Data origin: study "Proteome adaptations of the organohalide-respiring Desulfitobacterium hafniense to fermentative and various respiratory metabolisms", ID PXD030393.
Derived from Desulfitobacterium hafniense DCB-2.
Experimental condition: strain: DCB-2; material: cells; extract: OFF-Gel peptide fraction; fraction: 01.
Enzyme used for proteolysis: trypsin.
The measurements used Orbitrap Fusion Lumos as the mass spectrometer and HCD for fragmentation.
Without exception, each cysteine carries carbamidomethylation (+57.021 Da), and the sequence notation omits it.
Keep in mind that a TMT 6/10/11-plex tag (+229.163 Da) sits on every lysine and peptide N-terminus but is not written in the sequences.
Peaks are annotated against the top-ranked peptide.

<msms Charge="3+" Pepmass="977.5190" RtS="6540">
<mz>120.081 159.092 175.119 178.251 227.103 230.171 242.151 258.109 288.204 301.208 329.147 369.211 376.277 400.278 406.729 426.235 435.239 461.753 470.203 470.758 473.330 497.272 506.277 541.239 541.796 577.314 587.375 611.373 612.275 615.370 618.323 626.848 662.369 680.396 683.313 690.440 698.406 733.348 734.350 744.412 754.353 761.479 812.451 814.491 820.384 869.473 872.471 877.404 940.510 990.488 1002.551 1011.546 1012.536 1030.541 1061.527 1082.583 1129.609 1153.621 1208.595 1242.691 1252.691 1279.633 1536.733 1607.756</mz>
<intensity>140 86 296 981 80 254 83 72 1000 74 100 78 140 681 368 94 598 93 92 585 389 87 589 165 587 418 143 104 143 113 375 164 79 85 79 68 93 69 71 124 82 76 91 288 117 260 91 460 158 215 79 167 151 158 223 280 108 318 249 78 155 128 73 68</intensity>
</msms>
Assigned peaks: 376.277 (y1); 473.330 (y2); 587.375 (y3); 615.370 (b4); 744.412 (b5); 872.471 (b6); 1030.541 (b8); 1129.609 (b9); 1242.691 (b10); 1012.536 (b8-H2O); 1002.551 (a8); 120.081 (immonium F); 159.092 (immonium W); 230.171 (cleaved tag)
Proposed sequence: NGTLEQGTVLFWDEPEANINPK (0.90)
Modified residues: only the fixed ones
Chemical formula: C126[13C]8H206N30[15N]2O41
Calculated monoisotopic mass: 2929.5227 Da
Mass error: +4.2 ppm
Bonds covered: 9 of 21
Taxon: Desulfitobacterium hafniense
Order taken from the database: N1-L4, G7-T8, F11-I19